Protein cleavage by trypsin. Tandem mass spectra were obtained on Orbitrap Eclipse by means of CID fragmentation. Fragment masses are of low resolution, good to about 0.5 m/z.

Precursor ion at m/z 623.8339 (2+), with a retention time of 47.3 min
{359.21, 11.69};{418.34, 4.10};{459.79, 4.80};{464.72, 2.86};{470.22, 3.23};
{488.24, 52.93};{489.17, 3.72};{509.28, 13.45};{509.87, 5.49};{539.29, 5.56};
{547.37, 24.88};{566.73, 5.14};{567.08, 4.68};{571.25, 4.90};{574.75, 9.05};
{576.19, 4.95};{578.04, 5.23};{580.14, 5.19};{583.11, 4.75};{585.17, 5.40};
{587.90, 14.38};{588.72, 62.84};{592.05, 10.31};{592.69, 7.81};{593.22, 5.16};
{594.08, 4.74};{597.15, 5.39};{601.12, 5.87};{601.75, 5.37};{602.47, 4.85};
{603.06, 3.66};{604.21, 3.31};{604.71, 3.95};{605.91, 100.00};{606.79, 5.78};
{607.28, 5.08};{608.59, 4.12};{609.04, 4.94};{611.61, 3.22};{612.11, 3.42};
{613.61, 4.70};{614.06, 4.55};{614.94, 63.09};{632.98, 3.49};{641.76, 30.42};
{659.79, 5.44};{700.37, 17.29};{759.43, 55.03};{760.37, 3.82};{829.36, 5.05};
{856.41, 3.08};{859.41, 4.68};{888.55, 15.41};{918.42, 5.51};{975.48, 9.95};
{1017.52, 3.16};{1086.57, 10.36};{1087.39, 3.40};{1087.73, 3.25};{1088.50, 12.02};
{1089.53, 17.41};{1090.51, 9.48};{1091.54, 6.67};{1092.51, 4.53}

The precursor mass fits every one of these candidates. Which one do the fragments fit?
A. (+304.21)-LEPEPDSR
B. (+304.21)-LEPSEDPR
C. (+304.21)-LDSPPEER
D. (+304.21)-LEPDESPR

(D)
Ion matches (b and y): 5 for A, 6 for B, 2 for C and 10 for D.

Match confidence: 0.99
Peaks accounted for: 359.21 [y(3)], 418.34 [b(1)], 470.22 [y(4)-H2O], 488.24 [y(4)], 489.17 [y(4) isotope], 547.37 [b(2)], 614.94 [precursor-H2O++], 700.37 [y(6)], 759.43 [b(4)], 760.37 [b(4) isotope], 829.36 [y(7)], 888.55 [b(5)], 975.48 [b(6)]